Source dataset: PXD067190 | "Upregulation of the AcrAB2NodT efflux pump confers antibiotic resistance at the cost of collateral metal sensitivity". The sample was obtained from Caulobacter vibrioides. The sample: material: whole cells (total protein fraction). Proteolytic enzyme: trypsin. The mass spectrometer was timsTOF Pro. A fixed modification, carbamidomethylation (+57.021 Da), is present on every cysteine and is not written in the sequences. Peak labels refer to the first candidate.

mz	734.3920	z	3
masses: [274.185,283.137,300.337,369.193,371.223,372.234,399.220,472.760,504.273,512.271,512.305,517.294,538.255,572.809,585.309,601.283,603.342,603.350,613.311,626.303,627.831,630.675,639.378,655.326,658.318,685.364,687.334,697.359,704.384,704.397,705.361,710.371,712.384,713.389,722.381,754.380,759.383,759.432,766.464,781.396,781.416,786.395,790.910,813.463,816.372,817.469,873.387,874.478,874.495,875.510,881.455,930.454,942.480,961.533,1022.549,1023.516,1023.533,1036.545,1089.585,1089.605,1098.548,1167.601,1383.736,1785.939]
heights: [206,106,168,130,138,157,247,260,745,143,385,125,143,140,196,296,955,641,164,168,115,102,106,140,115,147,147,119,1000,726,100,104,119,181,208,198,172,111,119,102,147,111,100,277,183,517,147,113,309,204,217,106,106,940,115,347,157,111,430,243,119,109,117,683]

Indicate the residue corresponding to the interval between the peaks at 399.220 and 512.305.
Here the gap is 113.085, a match for leucine or isoleucine (L/I) with its residue mass of 113.084.

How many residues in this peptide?
22 residues long.

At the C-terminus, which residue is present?
Arginine, R.

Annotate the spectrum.
274.185: y2, 399.220: b4, 472.760: y9-NH3++, 504.273: y4, 512.305: b5, 603.350: y5, 687.334: y14-NH3++, 704.397: y6, 712.384: b7, 817.469: y7, 874.495: y8, 961.533: y9, 1023.533: b10-H2O, 1089.585: y11, 1785.939: y18-NH3

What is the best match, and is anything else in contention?
LDAVLEAVTEAGASGLTVTEVR
Posterior probability: 0.99

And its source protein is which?
Nitrogen regulatory protein P-II (CA606_12310, A0A290MLU8), residues 13 to 34.

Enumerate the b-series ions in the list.
b4, b5 and b7.

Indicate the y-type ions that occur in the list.
y2, y4, y5, y6, y7, y8, y9 and y11.

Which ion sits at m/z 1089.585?
At m/z 1089.585 the ion is y11, which denotes the last 11 residues (GASGLTVTEVR), charge 1+.